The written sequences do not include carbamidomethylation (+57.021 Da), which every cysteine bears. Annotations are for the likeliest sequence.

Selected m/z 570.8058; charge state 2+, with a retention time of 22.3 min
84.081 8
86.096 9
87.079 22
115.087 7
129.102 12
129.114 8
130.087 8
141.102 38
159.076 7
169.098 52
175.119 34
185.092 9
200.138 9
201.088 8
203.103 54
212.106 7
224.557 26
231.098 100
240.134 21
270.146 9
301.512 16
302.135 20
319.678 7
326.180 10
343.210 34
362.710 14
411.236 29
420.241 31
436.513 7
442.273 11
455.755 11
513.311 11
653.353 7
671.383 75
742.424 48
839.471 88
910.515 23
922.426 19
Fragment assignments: y1 175.119, y3 343.210, y4 442.273, y5 513.311, y7 671.383, y8 742.424, y9 839.471, y9^2+ 420.241, y10 910.515, y10^2+ 455.755, b2 231.098, b3 302.135, y3-NH3 326.180, y8-H2O^2+ 362.710, y9-H2O^2+ 411.236, a2 203.103, int(AP-CO) 141.102, int(TG) 159.076, int(AP) 169.098, int(EA) 201.088, int(APA) 240.134, int(PAT) 270.146, imm. R 129.114
Putative IDs: {"TEAPATGAVPAR": "99%"}
Mods: none | Formula: C48H81N15O17 | Calculated mass: 1139.5935 Da | Precursor error: +3.1 ppm | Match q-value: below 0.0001 | Observed mass: 1139.597 Da

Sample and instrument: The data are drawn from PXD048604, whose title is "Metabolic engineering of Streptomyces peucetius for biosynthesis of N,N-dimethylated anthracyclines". The sample was taken from Streptomyces peucetius subsp. caesius. Enzymatic digestion was performed using trypsin. Peptides were fragmented with HCD and the spectra were recorded on Q Exactive HF.